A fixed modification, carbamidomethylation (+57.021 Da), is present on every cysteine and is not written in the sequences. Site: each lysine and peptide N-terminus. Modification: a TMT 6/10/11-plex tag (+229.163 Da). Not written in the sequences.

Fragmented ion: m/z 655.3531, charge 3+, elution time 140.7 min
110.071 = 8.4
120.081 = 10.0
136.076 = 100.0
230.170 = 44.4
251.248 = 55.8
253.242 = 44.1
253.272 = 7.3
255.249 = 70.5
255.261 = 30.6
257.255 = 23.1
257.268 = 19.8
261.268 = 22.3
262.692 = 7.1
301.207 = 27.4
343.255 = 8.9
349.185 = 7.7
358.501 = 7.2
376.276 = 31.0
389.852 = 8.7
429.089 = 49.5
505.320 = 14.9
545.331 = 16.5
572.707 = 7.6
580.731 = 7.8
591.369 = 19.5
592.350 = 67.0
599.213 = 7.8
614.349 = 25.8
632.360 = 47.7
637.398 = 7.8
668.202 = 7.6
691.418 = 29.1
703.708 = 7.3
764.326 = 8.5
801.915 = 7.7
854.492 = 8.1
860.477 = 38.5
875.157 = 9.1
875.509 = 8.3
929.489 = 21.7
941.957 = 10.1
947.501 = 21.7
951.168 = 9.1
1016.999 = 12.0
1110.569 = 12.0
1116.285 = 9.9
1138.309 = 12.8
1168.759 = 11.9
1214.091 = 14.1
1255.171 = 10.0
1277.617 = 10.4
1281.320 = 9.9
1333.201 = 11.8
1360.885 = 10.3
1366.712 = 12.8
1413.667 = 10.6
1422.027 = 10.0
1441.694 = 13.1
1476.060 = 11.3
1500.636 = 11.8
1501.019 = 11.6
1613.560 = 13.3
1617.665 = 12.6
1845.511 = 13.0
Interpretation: APFSLDSYYVSEK (99%)
Elemental formula: C86[13C]8H140N16[15N]2O27
Monoisotopic mass: 1963.0344 Da
Precursor error: +1.5 ppm
Cleavages seen: 10 of 12
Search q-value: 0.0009
From protein: Indoleamine 2,3-dioxygenase 1 (A0A3Q2CRU4)
Position in protein: 10-22
Neutral mass: 1963.037 Da
Explained peaks: imm(Y) 136.076, y3 592.350, b4 632.360, cleaved tag 230.170, b6 860.477, y1 376.276, y4 691.418, b1 301.207, b4-H2O 614.349, b7-H2O 929.489, b7 947.501, b3 545.331, y2 505.320, b8 1110.569, imm(F) 120.081, y5 854.492

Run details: Species sampled: Cyprinodon variegatus. Experimental condition: run type: fraction series; material: liver; sex: male; TMT mix: 5 ethinyl estradiol 100 ng/L pools and 5 solvent control (DMSO) pools; time: 7 days exposure. Proteolytic enzyme: trypsin. The measurements were made on LTQ Orbitrap Elite.